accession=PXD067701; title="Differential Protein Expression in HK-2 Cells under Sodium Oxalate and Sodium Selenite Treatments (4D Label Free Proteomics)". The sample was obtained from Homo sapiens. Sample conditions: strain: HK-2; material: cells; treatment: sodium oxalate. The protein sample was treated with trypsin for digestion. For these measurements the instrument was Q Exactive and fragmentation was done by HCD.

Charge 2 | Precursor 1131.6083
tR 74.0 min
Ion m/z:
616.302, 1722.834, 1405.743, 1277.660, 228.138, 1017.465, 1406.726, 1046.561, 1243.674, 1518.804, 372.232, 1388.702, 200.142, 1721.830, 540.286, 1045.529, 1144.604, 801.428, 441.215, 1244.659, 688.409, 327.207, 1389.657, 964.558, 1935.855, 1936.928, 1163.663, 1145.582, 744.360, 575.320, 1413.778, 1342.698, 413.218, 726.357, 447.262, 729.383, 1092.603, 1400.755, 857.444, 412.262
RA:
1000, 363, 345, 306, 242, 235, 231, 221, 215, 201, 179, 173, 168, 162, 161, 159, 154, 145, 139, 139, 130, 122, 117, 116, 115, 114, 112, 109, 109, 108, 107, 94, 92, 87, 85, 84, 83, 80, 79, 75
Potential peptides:
- ITGTQDQIQNAQYLLQNSVK - 0.99
Modifications: none; Chemical formula: C97H160N28O34; Precursor mass error: +16.3 ppm; Explained intensity: 38%; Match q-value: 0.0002; Source protein: Heterogeneous nuclear ribonucleoprotein K (HNRNPK, P61978); Protein positions: 437-456; Specificity: one end was not made by the enzyme
Fragment ions: 447.262 [y4] | 575.320 [y5] | 688.409 [y6] | 964.558 [y8] | 1092.603 [y9] | 1163.663 [y10] | 1405.743 [y12] | 1518.804 [y13] | 616.302 [b6] | 744.360 [b7] | 857.444 [b8] | 1388.702 [y12-NH3] | 726.357 [b7-H2O]